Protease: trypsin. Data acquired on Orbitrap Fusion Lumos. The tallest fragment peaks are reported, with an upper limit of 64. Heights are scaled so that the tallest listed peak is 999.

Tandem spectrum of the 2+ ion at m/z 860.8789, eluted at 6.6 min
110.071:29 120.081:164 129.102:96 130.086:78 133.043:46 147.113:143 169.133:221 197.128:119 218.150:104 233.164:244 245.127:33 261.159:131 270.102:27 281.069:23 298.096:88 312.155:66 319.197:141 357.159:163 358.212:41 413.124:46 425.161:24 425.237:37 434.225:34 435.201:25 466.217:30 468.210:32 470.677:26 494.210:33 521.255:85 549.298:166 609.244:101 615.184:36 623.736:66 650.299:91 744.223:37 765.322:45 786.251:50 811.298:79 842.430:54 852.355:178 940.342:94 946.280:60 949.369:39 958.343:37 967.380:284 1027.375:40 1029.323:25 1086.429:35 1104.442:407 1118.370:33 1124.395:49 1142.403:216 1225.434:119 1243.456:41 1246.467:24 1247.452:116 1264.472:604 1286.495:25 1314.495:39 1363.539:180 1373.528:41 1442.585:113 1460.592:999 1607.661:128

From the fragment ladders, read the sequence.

Converting the precursor at m/z 860.8789 (2+) to neutral mass gives 1719.743 Da.

y ions read from the C-terminal end; the starting point is water plus a proton (19.018):
y1 147.113: +128.095 = K
y2 218.150: +71.037 = A
y3 319.197: +101.047 = T
y4 434.225: +115.028 = D
y5 521.255: +87.030 = S
y6 650.299: +129.044 = E
y7 765.322: +115.023 = D
y8 852.355: +87.033 = S
y9 967.380: +115.025 = D
y10 1104.442: +137.062 = H
y11 1264.472: +160.030 = C(+57.02)
y12 1363.539: +99.067 = V
y13 1460.592: +97.053 = P
y14 1607.661: +147.069 = F
Spacing between the final y ion and MH+: 113.09 = L/I

Beginning at a proton (1.007), read the b ions from the N-terminus:
b2 261.159: +260.152 = a gap (could be F + L/I, in either order)
b3 358.212: +97.053 = P

With a calculated mass of 1719.741 Da, LFPVC[Carbamidomethyl]HDSDESDTAK is the matched peptide. The steps do not tell L from I, so the letters chosen there are not shown by the ladders.

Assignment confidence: very high
Peak identities:
  110.071 Imm-H
  120.081 Imm-F
  129.102 y1-H2O+
  130.086 y1-NH3+
  133.043 Imm-C(cam)
  147.113 y1+
  169.133 int(PV-CO)
  197.128 int(PV)
  218.150 y2+
  233.164 a2+
  245.127 int(FP)
  261.159 b2+
  270.102 int(C[Carbamidomethyl]H-CO)
  298.096 int(C[Carbamidomethyl]H)
  319.197 y3+
  357.159 int(PVC[Carbamidomethyl])
  358.212 b3+
  413.124 int(C[Carbamidomethyl]HD)
  434.225 y4+
  435.201 b7++
  521.255 y5+
  609.244 int(PVC[Carbamidomethyl]HD)
  623.736 y11-H2O++
  650.299 y6+
  765.322 y7+
  852.355 y8+
  949.369 y9-H2O+
  967.380 y9+
  1086.429 y10-H2O+
  1104.442 y10+
  1246.467 y11-H2O+
  1247.452 y11-NH3+
  1264.472 y11+
  1363.539 y12+
  1442.585 y13-H2O+
  1460.592 y13+
  1607.661 y14+